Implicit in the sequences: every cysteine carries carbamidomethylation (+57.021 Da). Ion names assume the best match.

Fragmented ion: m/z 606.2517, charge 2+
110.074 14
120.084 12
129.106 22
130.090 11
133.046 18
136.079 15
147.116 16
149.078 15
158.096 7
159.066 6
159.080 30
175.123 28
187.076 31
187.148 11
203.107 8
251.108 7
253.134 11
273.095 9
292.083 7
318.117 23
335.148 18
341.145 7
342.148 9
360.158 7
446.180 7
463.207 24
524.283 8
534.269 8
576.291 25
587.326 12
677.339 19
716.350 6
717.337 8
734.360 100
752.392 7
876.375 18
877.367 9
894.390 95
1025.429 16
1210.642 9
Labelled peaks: 734.360 is y6, 894.390 is y7, 576.291 is y4, 463.207 is y3, 677.339 is y5, 335.148 is y2, 876.375 is y7-H2O, 1025.429 is y8, 717.337 is y6-NH3, 446.180 is y3-NH3, 716.350 is y6-H2O
Peptide call: DAMCGTLQCR (firm)
Elemental formula: C45H78N16O17S3
Bond coverage: 7 of 9
Precursor neutral mass: 1210.489 Da
Residues whose order the peaks leave open: D1-A2, C9-R10

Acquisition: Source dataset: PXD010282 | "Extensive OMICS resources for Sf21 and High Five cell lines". Species listed for the study: Spodoptera frugiperda and Trichoplusia ni. Sample conditions: strain: Sf21; material: cells; extract: tryptic peptides, high pH reversed-phase prefractionated; method: MaxQuant Andromeda peak list, HCD FTMS. The digestion used trypsin. The software merged each recognised isotope cluster into one peak at charge 1.